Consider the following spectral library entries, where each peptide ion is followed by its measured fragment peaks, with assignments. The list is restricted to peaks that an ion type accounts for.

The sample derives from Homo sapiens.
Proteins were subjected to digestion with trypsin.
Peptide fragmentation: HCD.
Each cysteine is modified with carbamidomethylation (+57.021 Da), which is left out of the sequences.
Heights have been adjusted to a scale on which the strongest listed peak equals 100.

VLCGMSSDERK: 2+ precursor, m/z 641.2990
129.1015(21) "y1-H2O"
133.0426(43) "imm. C(cam)"
185.1642(76) "a2"
213.1585(27) "b2"
218.0581(19) "int. CG"
274.1210(4) "int. LC"
286.1472(4) "int. ER"
303.2111(11) "y2"
349.0981(12) "int. CGM"
373.1881(16) "b3"
432.2557(28) "y3"
526.2184(12) "y9-H2O²⁺"
535.2213(100) "y9²⁺"
591.7630(34) "y10²⁺"
634.3112(15) "y5"
721.3455(57) "y6"
852.3772(18) "y7"
909.4051(77) "y8"
1069.4374(86) "y9"
1182.5122(5) "y10"
Estimated confidence: firm, 99%

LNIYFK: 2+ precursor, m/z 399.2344
120.0815(23) "imm. F"
129.1030(39) "y1-H2O"
130.0871(23) "y1-NH3"
136.0762(28) "imm. Y"
147.1134(44) "y1"
200.1404(34) "a2"
211.1088(30) "b2-NH3"
228.1354(79) "b2"
276.1719(14) "y2-H2O"
277.1553(20) "y2-NH3"
283.1451(15) "int. YF-CO"
294.1827(100) "y2"
311.1399(3) "int. YF"
341.2169(3) "b3"
391.1980(26) "int. NIY"
424.2250(3) "int. IYF"
457.2468(80) "y3"
570.3315(66) "y4"
667.3477(68) "y5-NH3"
684.3739(97) "y5"
Estimated confidence: firm, 99%

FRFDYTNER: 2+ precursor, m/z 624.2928
120.0807(51) "imm. F"
136.0755(12) "imm. Y"
158.0920(6) "y1-NH3"
175.1186(73) "y1"
287.1491(70) "b2-NH3"
304.1756(24) "b2"
418.2048(9) "y3"
519.2480(8) "y4"
566.2698(86) "b4"
615.7862(7) "prec-NH3²⁺"
682.3161(100) "y5"
729.3318(11) "b5"
797.3425(13) "y6"
944.4099(87) "b7"
1045.4703(23) "a8"
1073.4882(14) "b8"
1083.4971(8) "y8-NH3"
Estimated confidence: firm, 99%